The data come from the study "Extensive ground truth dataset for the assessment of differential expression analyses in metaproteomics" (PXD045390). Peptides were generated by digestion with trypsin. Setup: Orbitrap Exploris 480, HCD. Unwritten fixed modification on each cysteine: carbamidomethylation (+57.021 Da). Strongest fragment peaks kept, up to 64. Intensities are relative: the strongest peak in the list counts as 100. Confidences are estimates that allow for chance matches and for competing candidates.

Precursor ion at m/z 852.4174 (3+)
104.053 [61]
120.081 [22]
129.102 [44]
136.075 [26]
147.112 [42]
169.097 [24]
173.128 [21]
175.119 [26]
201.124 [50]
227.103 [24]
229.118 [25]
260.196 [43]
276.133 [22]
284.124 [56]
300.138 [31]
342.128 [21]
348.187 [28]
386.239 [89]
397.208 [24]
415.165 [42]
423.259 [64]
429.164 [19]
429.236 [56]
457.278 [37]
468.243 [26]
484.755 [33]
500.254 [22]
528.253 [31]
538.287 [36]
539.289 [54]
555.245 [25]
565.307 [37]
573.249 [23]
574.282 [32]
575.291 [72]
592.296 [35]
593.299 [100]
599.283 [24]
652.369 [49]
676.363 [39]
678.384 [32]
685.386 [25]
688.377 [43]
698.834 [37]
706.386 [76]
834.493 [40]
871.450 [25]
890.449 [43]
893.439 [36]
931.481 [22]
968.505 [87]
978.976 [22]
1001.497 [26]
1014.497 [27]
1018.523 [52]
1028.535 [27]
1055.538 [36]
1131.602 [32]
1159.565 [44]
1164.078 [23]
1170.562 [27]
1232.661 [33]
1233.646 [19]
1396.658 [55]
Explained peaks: 147.112: y1 +K, 386.239: y4 +PAA, 457.278: y5 +A, 685.386: y7 +EV, 871.450: y9 +AD, 968.505: y10 +P, 484.755: y10^2, 1055.538: y11 +S, 1170.562: y12 +D, 1396.658: y14 +PE, 698.834: y14^2, 978.976: y19^2, 1014.497: y20^2 +A, 1164.078: y23^2 +ADL, 300.138: b3 +MPA, 415.165: b4 +D, 528.253: b5 +L, 599.283: b6 +A, 129.102: y1-H2O, 201.124: y2-NH3, 500.254: a5, 276.133: internal-AFG, 284.124: internal-PAD, 342.128: internal-DPE, 397.208: internal-PADL, 429.164: internal-PEDS, 468.243: internal-PADLA, 104.053: imm. M, 120.081: imm. F
Candidate: MPADLAFGKLDPEDSPADEVAPAAK
Probability correct: 99%
Modifications: none
Calculated monoisotopic mass: 2554.2261 Da
Error: +1.7 ppm
Intensity explained: 44%
Protein match: Chemotaxis MotD protein (Motility protein D) (motD, Q1MLD4)
Measured neutral mass: 2554.230 Da
Likely interfering peptide: DIDQTIQDVSQLSNK [z=2] - 229.118: b2, 348.187: y3, 573.249: b5, 676.363: y6, 1131.602: y10